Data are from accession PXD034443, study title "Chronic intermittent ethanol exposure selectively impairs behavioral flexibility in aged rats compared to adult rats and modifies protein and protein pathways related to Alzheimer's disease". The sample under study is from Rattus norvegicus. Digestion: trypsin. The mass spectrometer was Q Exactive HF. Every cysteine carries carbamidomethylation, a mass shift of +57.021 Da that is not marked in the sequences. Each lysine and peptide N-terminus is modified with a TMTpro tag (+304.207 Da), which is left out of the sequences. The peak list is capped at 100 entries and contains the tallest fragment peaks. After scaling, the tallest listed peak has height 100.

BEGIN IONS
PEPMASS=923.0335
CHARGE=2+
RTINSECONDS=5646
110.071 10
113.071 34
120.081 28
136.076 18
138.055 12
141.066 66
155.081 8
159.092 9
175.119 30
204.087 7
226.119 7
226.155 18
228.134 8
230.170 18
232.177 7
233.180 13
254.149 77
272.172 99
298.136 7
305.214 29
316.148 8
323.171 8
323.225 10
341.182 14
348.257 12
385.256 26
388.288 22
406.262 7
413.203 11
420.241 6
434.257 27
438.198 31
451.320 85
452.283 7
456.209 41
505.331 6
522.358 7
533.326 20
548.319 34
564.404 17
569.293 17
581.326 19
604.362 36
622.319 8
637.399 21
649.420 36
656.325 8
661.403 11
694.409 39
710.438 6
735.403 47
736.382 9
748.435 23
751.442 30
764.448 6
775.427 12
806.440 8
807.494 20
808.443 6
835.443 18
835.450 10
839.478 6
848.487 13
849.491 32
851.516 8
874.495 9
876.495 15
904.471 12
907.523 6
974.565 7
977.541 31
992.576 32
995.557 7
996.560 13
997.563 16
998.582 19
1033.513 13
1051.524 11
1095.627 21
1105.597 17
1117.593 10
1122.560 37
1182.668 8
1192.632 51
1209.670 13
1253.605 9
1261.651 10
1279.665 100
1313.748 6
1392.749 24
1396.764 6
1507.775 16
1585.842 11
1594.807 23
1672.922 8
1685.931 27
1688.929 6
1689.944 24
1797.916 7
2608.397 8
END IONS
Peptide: EVAMIFVNWK [0.99]
Modifications: only the fixed ones | Monoisotopic mass: 1844.0516 Da | Source protein: Intersectin-1 (Itsn1, Q9WVE9) | Location: 1269-1278 | Residues the ladder does not order: none
Marked peaks: 120.081 is Imm-F, 159.092 is Imm-W, 305.214 is tag ion, 406.262 is a1, 434.257 is b1, 451.320 is y1, 505.331 is a2, 533.326 is b2, 604.362 is b3, 637.399 is y2, 735.403 is b4, 751.442 is y3, 848.487 is b5, 977.541 is b6-H2O, 995.557 is b6